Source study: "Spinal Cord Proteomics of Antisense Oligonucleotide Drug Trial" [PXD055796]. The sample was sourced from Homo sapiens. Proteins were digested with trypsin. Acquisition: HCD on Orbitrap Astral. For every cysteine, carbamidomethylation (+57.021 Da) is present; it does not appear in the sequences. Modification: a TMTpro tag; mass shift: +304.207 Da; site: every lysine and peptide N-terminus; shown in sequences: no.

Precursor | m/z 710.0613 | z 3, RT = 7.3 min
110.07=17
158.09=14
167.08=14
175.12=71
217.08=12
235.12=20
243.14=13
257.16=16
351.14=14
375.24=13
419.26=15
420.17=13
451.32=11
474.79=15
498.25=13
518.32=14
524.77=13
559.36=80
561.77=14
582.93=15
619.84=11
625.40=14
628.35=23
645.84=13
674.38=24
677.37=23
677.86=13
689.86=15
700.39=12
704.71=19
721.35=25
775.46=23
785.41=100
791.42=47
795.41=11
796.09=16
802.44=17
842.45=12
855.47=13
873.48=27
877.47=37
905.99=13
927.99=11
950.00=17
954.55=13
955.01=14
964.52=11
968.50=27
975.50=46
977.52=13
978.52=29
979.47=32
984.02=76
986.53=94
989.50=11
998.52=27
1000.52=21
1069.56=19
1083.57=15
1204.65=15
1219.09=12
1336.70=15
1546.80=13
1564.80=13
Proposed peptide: LEVERD(-18.01)NLAQDLATVR (85%)
Modified residues: dehydration on D6 | Theoretical neutral mass: 2127.1609 Da | Explained intensity: 41% | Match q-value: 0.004 | Taxon: Homo sapiens
Ions assigned: y1-NH3+ 158.09, y1+ 175.12, y2-NH3+ 257.16, y3+ 375.24, y5+ 559.36, b8-NH3++ 619.84, b8++ 628.35, y6+ 674.38, y12++ 677.37, b4+ 775.46, b11++ 785.41, y14++ 791.42, y7+ 802.44, y8-H2O+ 855.47, y8+ 873.48, b13++ 877.47, b14++ 927.99, y10-NH3+ 1083.57, y12-NH3+ 1336.70, y14-NH3+ 1564.80